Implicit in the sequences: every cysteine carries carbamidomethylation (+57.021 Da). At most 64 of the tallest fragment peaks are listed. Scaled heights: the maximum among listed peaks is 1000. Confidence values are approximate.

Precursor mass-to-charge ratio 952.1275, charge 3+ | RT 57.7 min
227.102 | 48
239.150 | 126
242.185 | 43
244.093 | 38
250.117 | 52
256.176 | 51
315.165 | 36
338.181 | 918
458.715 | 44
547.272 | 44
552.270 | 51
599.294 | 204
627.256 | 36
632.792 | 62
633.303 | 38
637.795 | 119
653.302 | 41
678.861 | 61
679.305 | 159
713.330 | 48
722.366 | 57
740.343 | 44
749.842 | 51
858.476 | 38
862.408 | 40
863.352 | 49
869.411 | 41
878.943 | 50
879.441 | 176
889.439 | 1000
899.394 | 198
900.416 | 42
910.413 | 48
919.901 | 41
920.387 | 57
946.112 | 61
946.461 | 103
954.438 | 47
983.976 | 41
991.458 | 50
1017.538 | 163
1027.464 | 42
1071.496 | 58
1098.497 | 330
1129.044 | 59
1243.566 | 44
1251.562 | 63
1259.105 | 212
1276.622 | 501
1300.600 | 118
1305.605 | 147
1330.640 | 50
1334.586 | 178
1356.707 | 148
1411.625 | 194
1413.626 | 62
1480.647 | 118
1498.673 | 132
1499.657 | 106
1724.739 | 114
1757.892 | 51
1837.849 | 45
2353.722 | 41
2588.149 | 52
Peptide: VRPMDGQDQAPSESPELKPLPEDYR (0.99)
Formula: C122H192N34O43S
Calculated monoisotopic mass: 2853.3603 Da
Precursor error: +0.1 ppm
Explained intensity: 65%
Protein's organism: Homo sapiens
Order not fixed by the main ion series: V1-R2, M4-D5, G6-D8, P11-E13, P15-E16, P19-L20, P21-D23, Y24-R25
Peak assignments: int. PE = 227.102; b(2)-NH3 = 239.150; int. LK = 242.185; int. QD = 244.093; b(2) = 256.176; y(2) = 338.181; b(5) = 599.294; b(12)-H2O(2+) = 632.792; y(11)(2+) = 678.861; y(5) = 679.305; y(12)(2+) = 722.366; b(14)(2+) = 749.842; y(15)(2+) = 878.943; y(7) = 889.439; b(8) = 899.394; b(17)-H2O(2+) = 910.413; precursor-H2O(3+) = 946.112; precursor-NH3(3+) = 946.461; y(8) = 1017.538; b(9) = 1027.464; b(10) = 1098.497; y(22)(2+) = 1251.562; b(23)(2+) = 1259.105; y(11) = 1356.707; b(13) = 1411.625; b(14)-H2O = 1480.647; b(14) = 1498.673; b(16) = 1724.739; b(17) = 1837.849

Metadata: Sample from Homo sapiens. Precursor fragmentation: HCD.